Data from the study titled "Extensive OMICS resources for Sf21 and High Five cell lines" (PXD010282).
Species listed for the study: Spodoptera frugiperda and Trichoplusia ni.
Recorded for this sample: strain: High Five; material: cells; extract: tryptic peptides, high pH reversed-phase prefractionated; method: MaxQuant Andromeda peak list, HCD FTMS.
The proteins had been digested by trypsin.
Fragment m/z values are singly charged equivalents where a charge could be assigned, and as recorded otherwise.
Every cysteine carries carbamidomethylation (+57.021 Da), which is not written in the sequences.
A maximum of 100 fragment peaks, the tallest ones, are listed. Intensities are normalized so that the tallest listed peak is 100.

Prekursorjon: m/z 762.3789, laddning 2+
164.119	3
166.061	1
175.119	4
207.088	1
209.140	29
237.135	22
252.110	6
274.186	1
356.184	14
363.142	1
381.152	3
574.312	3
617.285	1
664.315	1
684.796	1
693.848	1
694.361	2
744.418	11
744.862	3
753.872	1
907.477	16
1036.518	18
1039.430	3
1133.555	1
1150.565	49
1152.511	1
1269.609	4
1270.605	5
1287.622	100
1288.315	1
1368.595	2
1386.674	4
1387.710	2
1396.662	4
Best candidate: HVHNEYGLWNVR
Match confidence: 99%
Mods: none
Theoretical neutral mass: 1522.7429 Da
Precursor error: +0.2 ppm
Share of listed intensity explained: 92%
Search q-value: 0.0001
Annotation: y1 +R 175.119, y2 +V 274.186, y4 +WN 574.312, y6 +GL 744.418, y7 +Y 907.477, y8 +E 1036.518, y9 +N 1150.565, y10 +H 1287.622, y11 +V 1386.674, y11^2 693.848, b2 +HV 237.135, b5 +HNE 617.285, y10-18 1269.609, y10-17 1270.605, b3-18 356.184, a2 209.140, parent-17^2 753.872, int HN 252.110, int HNE-18 363.142, int HNE 381.152